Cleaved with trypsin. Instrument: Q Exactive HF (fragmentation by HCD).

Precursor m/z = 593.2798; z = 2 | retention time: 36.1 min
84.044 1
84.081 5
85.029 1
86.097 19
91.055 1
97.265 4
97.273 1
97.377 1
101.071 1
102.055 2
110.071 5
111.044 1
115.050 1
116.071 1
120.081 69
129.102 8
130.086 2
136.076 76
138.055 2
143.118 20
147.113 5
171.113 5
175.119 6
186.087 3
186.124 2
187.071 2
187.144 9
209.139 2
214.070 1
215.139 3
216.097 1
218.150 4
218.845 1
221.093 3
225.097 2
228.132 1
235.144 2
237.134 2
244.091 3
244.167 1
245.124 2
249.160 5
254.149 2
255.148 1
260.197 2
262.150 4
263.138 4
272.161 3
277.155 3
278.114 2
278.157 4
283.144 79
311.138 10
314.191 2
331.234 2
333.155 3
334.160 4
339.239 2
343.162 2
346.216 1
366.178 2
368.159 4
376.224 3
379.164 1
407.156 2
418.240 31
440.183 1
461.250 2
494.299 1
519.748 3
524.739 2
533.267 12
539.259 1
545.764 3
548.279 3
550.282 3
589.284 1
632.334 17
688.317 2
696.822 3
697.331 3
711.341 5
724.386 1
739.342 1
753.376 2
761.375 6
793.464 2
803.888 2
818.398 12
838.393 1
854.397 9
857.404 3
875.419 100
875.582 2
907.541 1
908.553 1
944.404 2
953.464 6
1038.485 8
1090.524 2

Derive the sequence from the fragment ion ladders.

At charge 2+, a precursor m/z of 593.2798 gives a neutral mass of 1184.545 Da.

The y-ion series, read from the C-terminus, with a start of 19.018 (water plus a proton):
y1 175.119: +156.101 = R
y2 262.150: +87.031 = S
y 418.240: +156.090 = maybe R, or G + V; order not shown
y 533.267: +115.027 = D
y 632.334: +99.067 = V
y 761.375: +129.041 = E
y 818.398: +57.023 = G
y 875.419: +57.021 = G
y 1038.485: +163.066 = Y
Last y ion to MH+: 147.07 = F

The b series goes from the N-terminus, and its starting value is a proton (1.007):
b2 311.138: +310.131 = maybe F + Y; order not shown
b3 368.159: +57.021 = G

That gives FYGGEVD<156.090>SR; these steps do not settle the rest.

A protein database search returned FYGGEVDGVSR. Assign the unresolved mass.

- GV: calculated 156.090, observed 156.090
Calculated mass 1184.546 Da; observed 1184.545 Da.

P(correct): 99%
Peak identities: y1 (175.119), y2 (262.150), y4 (418.240), y5 (533.267), y6 (632.334), y7 (761.375), y8 (818.398), y9 (875.419), y10 (1038.485), y10(2+) (519.748), b2 (311.138), b3 (368.159), y2-17 (245.124), y9-18 (857.404), a2 (283.144), internal GG (115.050), internal GE (187.071), internal YG (221.093), internal GGE (244.091), internal YGG (278.114), internal GGEV (343.162), internal YGGE (407.156), immonium E-18 (84.044), immonium E (102.055), immonium F (120.081), immonium Y (136.076)